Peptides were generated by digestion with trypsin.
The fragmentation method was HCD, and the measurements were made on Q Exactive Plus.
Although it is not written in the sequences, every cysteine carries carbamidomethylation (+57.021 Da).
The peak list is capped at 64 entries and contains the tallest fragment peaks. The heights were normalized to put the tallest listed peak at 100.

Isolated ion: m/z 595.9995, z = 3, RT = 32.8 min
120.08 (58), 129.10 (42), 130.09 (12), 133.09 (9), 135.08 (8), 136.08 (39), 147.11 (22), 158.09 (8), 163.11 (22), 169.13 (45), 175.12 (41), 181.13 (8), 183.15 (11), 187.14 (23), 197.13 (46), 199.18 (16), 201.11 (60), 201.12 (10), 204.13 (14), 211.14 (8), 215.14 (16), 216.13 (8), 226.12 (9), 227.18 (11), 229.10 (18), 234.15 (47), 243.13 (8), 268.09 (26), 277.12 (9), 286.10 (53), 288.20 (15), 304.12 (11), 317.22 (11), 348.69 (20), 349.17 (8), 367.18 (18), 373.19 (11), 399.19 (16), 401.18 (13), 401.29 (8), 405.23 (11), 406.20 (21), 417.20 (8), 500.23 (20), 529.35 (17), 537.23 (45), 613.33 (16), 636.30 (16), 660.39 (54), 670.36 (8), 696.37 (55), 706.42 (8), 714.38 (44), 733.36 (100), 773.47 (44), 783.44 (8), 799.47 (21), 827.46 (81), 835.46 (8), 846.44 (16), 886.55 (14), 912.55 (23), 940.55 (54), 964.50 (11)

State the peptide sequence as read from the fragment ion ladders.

Precursor m/z 595.9995, charge 3+, neutral mass 1784.977 Da.

Start at 19.018 (water plus a proton) and follow the y series from the C-terminus:
y1 147.11: +128.09 = K
y2 234.15: +87.04 = S
y3 349.17: +115.02 = D
y4 406.20: +57.03 = G
y5 537.23: +131.03 = M
y6 636.30: +99.07 = V
y7 733.36: +97.06 = P
y8 846.44: +113.08 = L/I
Last y -> MH+ (whole peptide): 939.54 = unidentified residues

b series (read from the N-terminus; start 1.007, a proton):
b(n) 401.18: +400.17 = unidentified residues
b(n) 613.33: +212.15 = possibly L/I + V
b(n) 714.38: +101.05 = T
b(n) 827.46: +113.08 = L/I
b(n) 940.55: +113.09 = L/I

That gives <400.17><212.15>TLLLPVMGDSK; these steps do not settle the rest. Mass does not tell L from I, so L stands for either.

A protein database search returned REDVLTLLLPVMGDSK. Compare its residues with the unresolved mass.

400.17: RED, 400.171 by calculation
212.15: VL, 212.152 by calculation
The peptide's calculated mass is 1784.971 Da.

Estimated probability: 99%
Identified fragments:
129.10: y1-H2O
130.09: y1-NH3
147.11: y1
216.13: y2-H2O
234.15: y2
348.69: b6-H2O 2+
349.17: y3
367.18: y7 2+
401.18: b3
405.23: b7-H2O 2+
406.20: y4
537.23: y5
613.33: b5
636.30: y6
696.37: b6-H2O
714.38: b6
733.36: y7
799.47: a7
827.46: b7
846.44: y8
912.55: a8
940.55: b8